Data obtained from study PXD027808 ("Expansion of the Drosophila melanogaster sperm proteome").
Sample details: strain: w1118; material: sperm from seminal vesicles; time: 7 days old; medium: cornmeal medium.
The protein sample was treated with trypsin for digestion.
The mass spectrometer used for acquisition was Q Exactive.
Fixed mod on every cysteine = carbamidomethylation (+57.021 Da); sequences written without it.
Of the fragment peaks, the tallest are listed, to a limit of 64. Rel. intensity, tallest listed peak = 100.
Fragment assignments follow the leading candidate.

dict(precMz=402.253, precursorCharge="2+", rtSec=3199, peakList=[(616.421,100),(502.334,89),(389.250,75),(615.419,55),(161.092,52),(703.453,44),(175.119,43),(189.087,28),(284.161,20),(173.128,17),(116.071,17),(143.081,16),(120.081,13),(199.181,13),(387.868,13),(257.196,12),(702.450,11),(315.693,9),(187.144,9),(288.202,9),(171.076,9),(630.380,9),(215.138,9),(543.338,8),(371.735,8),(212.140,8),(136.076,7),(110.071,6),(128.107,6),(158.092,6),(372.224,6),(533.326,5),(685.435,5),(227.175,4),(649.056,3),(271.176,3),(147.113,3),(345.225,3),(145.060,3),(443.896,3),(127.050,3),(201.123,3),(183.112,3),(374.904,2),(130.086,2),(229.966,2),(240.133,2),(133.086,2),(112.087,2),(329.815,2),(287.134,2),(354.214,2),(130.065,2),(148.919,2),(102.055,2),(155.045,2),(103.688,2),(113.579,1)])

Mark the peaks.
175.119	y(1)
288.202	y(2)
389.250	y(3)
502.334	y(4)
615.419	y(5)
702.450	y(6)
189.087	b(2)
158.092	y(1)-17
271.176	y(2)-17
372.224	y(3)-17
171.076	b(2)-18
284.161	b(3)-18
161.092	a(2)
173.128	internal-SL-28
183.112	internal-SL-18
187.144	internal-IT-28
199.181	internal-LI-28
201.123	internal-SL
215.138	internal-IT
227.175	internal-LI
112.087	imm. R-17

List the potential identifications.
TSLITLR, probability 0.99

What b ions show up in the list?
b2.

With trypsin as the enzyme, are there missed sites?
No site was missed.

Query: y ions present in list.
y1, y2, y3, y4, y5 and y6.

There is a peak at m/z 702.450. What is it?
m/z 702.450 = y(6); the last 6 residues (SLITLR), charge 1+.